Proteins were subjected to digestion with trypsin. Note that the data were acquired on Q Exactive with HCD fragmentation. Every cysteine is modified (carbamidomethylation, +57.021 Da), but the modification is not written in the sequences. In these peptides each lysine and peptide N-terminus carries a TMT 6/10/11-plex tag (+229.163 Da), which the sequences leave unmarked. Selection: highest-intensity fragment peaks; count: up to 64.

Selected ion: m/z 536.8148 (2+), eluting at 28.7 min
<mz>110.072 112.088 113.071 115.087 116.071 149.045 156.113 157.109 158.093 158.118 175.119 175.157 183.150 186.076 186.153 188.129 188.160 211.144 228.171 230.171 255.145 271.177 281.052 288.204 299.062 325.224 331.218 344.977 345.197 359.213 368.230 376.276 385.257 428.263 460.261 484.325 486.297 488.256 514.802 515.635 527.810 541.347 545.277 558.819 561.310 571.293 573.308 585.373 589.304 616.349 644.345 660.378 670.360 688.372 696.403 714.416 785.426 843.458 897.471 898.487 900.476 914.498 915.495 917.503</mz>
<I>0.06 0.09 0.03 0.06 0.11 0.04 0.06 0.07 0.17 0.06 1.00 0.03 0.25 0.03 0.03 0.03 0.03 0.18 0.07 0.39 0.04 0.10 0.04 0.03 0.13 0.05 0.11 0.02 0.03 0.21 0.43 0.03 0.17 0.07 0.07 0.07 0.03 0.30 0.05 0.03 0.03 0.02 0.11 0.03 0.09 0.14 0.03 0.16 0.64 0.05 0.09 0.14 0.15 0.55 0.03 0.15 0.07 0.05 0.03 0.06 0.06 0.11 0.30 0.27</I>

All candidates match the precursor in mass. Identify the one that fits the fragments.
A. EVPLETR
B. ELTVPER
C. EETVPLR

Select C (EETVPLR). b and y ion matches: 3 for A, 3 for B and 11 for C.

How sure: almost certain
Fragment ions: y1+ 175.119; y2+ 288.204; y3+ 385.257; y4+ 484.325; y5+ 585.373; y6+ 714.416; b1+ 359.213; b2+ 488.256; b3+ 589.304; b4+ 688.372; b5+ 785.426; y1-H2O+ 157.109; y1-NH3+ 158.093; y2-NH3+ 271.177; y3-NH3+ 368.230; y6-H2O+ 696.403; b3-H2O+ 571.293; b4-H2O+ 670.360; a1+ 331.218; a2+ 460.261; a3+ 561.310; a4+ 660.378; precursor-H2O++ 527.810; internal PL-CO 183.150; internal PL 211.144; R-NH3 immonium 112.088; whole tag 230.171